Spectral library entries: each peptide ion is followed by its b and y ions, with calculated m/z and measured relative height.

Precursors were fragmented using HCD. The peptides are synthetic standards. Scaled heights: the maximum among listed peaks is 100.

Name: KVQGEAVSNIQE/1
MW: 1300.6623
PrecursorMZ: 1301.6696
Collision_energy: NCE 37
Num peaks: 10
228.171 31 b2
276.119 26 y2
356.229 68 b3
413.251 16 b4
542.293 56 b5
613.330 100 b6
712.399 60 b7
799.431 25 b8
913.474 29 b9
1026.558 10 b10

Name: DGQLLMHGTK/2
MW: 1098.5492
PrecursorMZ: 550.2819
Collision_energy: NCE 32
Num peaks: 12
147.113 19 y1
173.056 35 b2
248.160 5 y2
301.114 74 b3
305.182 41 y3
414.198 20 b4
442.241 55 y4
492.768 19 y9²⁺
527.282 5 b5
573.281 69 y5
686.365 100 y6
799.449 86 y7

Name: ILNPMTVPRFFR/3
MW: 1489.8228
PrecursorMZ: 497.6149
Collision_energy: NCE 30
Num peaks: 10
175.119 3 y1
227.175 12 b2
341.218 3 b3
361.708 3 y5²⁺
461.767 3 y7²⁺
527.287 4 y8²⁺
575.813 68 y9²⁺
632.835 100 y10²⁺
689.377 29 y11²⁺
722.410 2 y5

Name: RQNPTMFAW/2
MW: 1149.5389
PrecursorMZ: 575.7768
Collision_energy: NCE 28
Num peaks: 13
205.097 84 y1
276.134 42 y2
285.167 3 b2
364.679 3 b6²⁺
399.210 8 b3
423.203 5 y3
438.213 9 b7²⁺
473.732 6 b8²⁺
597.310 11 b5
728.351 50 b6
752.344 2 y6
875.419 54 b7
946.456 100 b8

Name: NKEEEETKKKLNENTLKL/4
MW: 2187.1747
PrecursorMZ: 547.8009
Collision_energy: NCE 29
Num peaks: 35
132.102 61 y1
187.144 2 y3²⁺
243.145 16 b2
260.197 52 y2
315.640 2 b5²⁺
372.188 10 b3
373.281 6 y3
380.161 2 b6²⁺
453.249 4 b11³⁺
474.329 8 y4
477.296 43 y12³⁺
491.263 2 b12³⁺
501.230 9 b4
520.310 17 y13³⁺
534.277 13 b13³⁺
563.324 13 y14³⁺
572.292 12 b14³⁺
588.372 11 y5
600.869 13 y10²⁺
605.974 58 b15³⁺
622.828 4 b10²⁺
630.273 9 b5
643.669 100 b16³⁺
649.353 65 y16³⁺
664.917 6 y11²⁺
679.370 6 b11²⁺
686.367 19 b17³⁺
692.051 21 y17³⁺
715.440 9 y12²⁺
717.414 5 y6
759.316 11 b6
831.457 6 y7
857.934 4 b14²⁺
908.458 17 b15²⁺
965.000 17 b16²⁺

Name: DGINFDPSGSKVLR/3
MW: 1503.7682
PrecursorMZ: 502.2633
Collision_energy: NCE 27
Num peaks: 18
173.056 4 b2
175.119 3 y1
286.140 10 b3
288.203 2 y2
373.730 2 y7²⁺
387.271 2 y3
400.183 3 b4
422.256 87 y8²⁺
479.769 37 y9²⁺
515.366 2 y4
547.251 1 b5
553.304 37 y10²⁺
610.325 100 y11²⁺
659.420 4 y6
666.867 4 y12²⁺
746.452 5 y7
843.505 41 y8
958.532 12 y9

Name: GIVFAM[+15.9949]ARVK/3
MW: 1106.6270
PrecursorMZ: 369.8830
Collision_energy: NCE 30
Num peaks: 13
147.113 10 y1
171.113 45 b2
246.181 4 y2
270.181 5 b3
310.681 20 y5²⁺
346.200 64 y6²⁺
402.282 8 y3
419.734 100 y7²⁺
469.268 27 y8²⁺
473.319 43 y4
620.355 47 y5
691.392 98 y6
838.460 22 y7

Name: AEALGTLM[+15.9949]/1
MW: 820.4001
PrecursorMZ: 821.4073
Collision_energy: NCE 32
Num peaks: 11
166.053 92 y1
201.087 36 b2
272.124 91 b3
279.137 100 y2
380.185 25 y3
385.208 17 b4
437.206 24 y4
442.230 7 b5
543.277 22 b6
550.291 29 y5
621.328 14 y6

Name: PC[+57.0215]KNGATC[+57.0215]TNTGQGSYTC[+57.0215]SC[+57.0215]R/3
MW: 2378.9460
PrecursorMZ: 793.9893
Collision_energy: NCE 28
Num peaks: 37
175.119 3 y1
258.091 12 b2
335.150 6 y2
342.134 4 y5²⁺
386.186 10 b3
422.182 12 y3
423.665 5 y6²⁺
495.710 3 b9²⁺
500.229 5 b4
552.732 17 b10²⁺
557.250 4 b5
559.721 4 y9²⁺
582.212 22 y4
588.232 4 y10²⁺
603.255 6 b11²⁺
628.287 10 b6
631.766 12 b12²⁺
638.756 5 y11²⁺
683.260 38 y5
695.796 18 b13²⁺
724.306 4 b14²⁺
729.335 8 b7
767.822 3 b15²⁺
846.323 37 y6
889.365 5 b8
933.355 24 y7
990.377 100 y8
1061.939 4 y19²⁺
1104.456 10 b10
1118.435 21 y9
1141.954 6 y20²⁺
1175.457 39 y10
1205.504 4 b11
1262.525 6 b12
1276.505 15 y11
1390.584 7 b13
1491.595 4 y13

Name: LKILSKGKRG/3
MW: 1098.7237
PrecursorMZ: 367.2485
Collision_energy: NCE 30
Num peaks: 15
209.132 5 y4²⁺
232.140 2 y2
242.186 13 b2
273.180 9 y5²⁺
316.696 40 y6²⁺
355.270 8 b3
360.235 5 y3
373.238 63 y7²⁺
417.257 56 y4
429.780 100 y8²⁺
493.827 74 y9²⁺
545.352 20 y5
632.384 94 y6
745.468 52 y7
858.552 12 y8

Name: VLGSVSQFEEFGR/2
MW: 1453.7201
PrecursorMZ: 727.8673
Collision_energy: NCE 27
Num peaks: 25
175.119 2 y1
213.160 47 b2
232.140 12 y2
270.181 16 b3
357.213 21 b4
379.209 14 y3
456.282 8 b5
456.714 1 y7²⁺
500.230 4 y8²⁺
508.251 15 y4
543.314 2 b6
549.764 3 y9²⁺
593.280 2 y10²⁺
621.791 9 y11²⁺
637.294 22 y5
671.372 3 b7
678.333 17 y12²⁺
784.362 39 y6
818.441 1 b8
912.421 23 y7
999.453 100 y8
1098.521 23 y9
1185.553 12 y10
1242.575 80 y11
1355.659 3 y12

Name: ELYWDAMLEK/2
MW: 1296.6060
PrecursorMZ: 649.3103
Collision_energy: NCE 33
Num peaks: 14
147.113 13 y1
243.134 53 b2
276.155 22 y2
389.239 32 y3
406.197 5 b3
446.715 2 y7²⁺
520.280 20 y4
528.247 4 y8²⁺
591.317 43 y5
706.344 100 y6
892.423 84 y7
909.381 2 b7
1055.487 46 y8
1168.571 1 y9

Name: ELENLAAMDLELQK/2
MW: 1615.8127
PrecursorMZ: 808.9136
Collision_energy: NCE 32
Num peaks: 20
147.113 11 y1
243.134 42 b2
275.171 22 y2
372.177 13 b3
388.255 44 y3
474.247 4 y8²⁺
486.219 16 b4
517.298 25 y4
599.304 16 b5
630.382 30 y5
670.341 5 b6
741.378 3 b7
745.409 27 y6
872.418 4 b8
876.450 44 y7
947.487 82 y8
1018.524 100 y9
1131.608 18 y10
1245.651 15 y11
1374.693 9 y12